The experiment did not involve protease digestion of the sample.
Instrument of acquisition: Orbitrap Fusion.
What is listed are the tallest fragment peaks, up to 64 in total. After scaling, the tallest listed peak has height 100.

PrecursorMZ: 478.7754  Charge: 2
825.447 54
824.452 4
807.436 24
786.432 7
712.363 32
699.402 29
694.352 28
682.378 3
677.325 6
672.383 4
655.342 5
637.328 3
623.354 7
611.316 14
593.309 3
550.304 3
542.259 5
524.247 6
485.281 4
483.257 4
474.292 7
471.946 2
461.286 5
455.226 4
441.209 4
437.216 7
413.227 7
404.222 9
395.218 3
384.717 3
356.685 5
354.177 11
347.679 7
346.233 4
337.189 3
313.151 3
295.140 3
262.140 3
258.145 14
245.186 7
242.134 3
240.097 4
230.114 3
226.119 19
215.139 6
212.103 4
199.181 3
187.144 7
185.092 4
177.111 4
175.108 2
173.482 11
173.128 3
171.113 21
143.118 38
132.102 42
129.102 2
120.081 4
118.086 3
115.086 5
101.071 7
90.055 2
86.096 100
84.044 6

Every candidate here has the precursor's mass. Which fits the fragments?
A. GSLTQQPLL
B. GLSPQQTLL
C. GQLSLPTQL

B, which is GLSPQQTLL. b and y ion matches: 6 for A, 12 for B and 2 for C.

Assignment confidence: firm, 98%
Assigned peaks: 84.04 Q-NH3 immonium | 86.10 L/I immonium | 101.07 Q immonium | 132.10 y1 | 143.12 a2 | 171.11 b2 | 185.09 int. SP | 187.14 int. TL-CO | 212.10 int. QT-H2O | 215.14 int. TL | 226.12 int. PQ | 230.11 int. QT | 245.19 y2 | 258.15 b3 | 295.14 int. SPQ-H2O | 313.15 int. SPQ | 337.19 b4-H2O | 346.23 y3 | 354.18 int. PQQ | 441.21 int. SPQQ | 455.23 int. PQQT | 474.29 y4 | 483.26 b5 | 593.31 b6-H2O | 611.32 b6 | 682.38 y6-NH3 | 694.35 b7-H2O | 699.40 y6 | 712.36 b7 | 786.43 y7 | 807.44 b8-H2O | 825.45 b8